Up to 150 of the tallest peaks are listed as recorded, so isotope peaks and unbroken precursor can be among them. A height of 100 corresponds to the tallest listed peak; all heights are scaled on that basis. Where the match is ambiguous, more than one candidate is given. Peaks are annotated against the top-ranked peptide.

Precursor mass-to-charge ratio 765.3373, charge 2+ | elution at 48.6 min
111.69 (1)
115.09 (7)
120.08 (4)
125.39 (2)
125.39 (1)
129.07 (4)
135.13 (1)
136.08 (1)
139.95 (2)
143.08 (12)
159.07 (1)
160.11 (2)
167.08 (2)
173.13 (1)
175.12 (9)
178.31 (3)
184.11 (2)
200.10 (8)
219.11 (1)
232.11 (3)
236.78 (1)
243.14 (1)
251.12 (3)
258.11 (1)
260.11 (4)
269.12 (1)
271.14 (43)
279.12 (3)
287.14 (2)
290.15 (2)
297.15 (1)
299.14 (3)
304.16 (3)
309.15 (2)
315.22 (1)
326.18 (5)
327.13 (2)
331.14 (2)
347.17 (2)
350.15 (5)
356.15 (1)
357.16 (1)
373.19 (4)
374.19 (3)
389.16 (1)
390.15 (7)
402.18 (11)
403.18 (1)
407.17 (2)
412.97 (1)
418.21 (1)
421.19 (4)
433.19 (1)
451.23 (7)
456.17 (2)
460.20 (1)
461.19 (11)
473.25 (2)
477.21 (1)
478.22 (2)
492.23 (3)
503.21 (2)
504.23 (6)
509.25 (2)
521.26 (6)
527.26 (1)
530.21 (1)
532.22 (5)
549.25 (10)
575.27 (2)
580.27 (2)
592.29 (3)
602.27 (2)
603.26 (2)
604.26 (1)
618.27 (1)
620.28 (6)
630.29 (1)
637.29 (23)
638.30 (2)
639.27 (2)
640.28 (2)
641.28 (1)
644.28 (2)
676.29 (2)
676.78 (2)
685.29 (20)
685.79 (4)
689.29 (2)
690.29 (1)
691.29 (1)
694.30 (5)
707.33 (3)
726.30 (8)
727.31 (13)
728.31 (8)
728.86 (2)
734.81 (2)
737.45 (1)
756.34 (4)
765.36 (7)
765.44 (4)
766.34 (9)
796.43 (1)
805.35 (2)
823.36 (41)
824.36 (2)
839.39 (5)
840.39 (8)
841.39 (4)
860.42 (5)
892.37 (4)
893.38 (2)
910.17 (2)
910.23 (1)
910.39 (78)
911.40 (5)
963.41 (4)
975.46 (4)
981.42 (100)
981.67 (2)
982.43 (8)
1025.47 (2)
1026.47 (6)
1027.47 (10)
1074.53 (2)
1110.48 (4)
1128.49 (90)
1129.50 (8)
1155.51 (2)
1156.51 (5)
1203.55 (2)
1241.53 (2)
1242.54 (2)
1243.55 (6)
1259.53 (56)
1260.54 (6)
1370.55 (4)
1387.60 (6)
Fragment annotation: 115.09 a2; 120.08 immonium F; 143.08 b2; 159.07 int(AS); 175.12 y1; 219.11 int(FA); 232.11 int(QM-CO); 243.14 a3; 251.12 int(MF-CO); 260.11 int(QM); 271.14 b3; 279.12 int(MF); 287.14 y2-NH3; 304.16 y2; 331.14 int(AQM); 350.15 int(MFA); 374.19 a4; 402.18 b4; 403.18 y7-H2O(2+); 407.17 int(QMF); 451.23 y3; 521.26 a5; 532.22 b5-NH3; 549.25 b5; 580.27 y4; 592.29 a6; 602.27 b6-H2O; 603.26 b6-NH3; 604.26 b6-NH3 iso1; 620.28 b6; 637.29 y5; 685.29 y12-H2O(2+); 685.79 y12-H2O(2+) iso1; 694.30 y12(2+); 805.35 y7-H2O; 823.36 y7; 824.36 y7 iso1; 892.37 y8-H2O; 893.38 y8-H2O iso1; 910.39 y8; 963.41 y9-H2O; 981.42 y9; 982.43 y9 iso1; 1110.48 y10-H2O; 1128.49 y10; 1129.50 y10 iso1; 1241.53 y11-H2O; 1242.54 y11-H2O iso1; 1259.53 y11; 1260.54 y11 iso1; 1370.55 y12-NH3; 1387.60 y12
First choice: AAQMFASGEGEFER 99%
Modified residues: none
Elemental formula: C65H96N18O23S
Calculated mass: 1528.6616 Da
Precursor error: -1.0 ppm
Bonds covered: 11 of 13
Stretches of unproven order: G8-E9
Probably co-isolated: AAGSSEWISYEGDR (2+, m/z 764.34): 200.10 b3; 347.17 y3; 503.21 b6; 689.29 b7; 726.30 y6; 839.39 y7; 1025.47 y8

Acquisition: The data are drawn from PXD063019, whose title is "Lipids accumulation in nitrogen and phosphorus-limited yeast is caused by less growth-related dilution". Organisms in this study: Yarrowia lipolytica and Rhodotorula toruloides. Sample conditions: strain: IFO0880; material: cells; method: label-free data-dependent acquisition, Orbitrap Fusion Lumos. Digestion enzyme: trypsin. The peptide ions were fragmented by HCD.